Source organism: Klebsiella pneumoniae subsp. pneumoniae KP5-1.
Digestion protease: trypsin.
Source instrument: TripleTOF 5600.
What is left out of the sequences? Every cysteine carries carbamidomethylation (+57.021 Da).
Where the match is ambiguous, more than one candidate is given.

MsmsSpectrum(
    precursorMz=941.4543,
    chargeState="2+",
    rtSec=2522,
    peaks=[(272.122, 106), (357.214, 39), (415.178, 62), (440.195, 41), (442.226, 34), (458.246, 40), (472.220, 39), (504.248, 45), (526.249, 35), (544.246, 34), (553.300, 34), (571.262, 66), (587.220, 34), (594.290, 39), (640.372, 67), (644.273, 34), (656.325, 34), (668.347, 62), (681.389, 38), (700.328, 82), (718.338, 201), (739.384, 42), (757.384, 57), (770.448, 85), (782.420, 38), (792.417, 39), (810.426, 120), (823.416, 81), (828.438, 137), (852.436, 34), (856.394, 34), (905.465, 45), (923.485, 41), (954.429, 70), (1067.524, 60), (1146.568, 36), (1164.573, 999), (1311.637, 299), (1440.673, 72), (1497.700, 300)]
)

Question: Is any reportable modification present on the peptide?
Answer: Negative.

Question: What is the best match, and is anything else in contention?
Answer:
- GVDLGEFPIMTFAEAER	0.99

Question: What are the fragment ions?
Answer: 272.122 b3, 415.178 int. DLGE, 442.226 b5, 504.248 y4, 571.262 b6, 656.325 y11++, 700.328 b7-H2O, 718.338 b7, 823.416 y7, 954.429 y8, 1067.524 y9, 1146.568 y10-H2O, 1164.573 y10, 1311.637 y11, 1440.673 y12, 1497.700 y13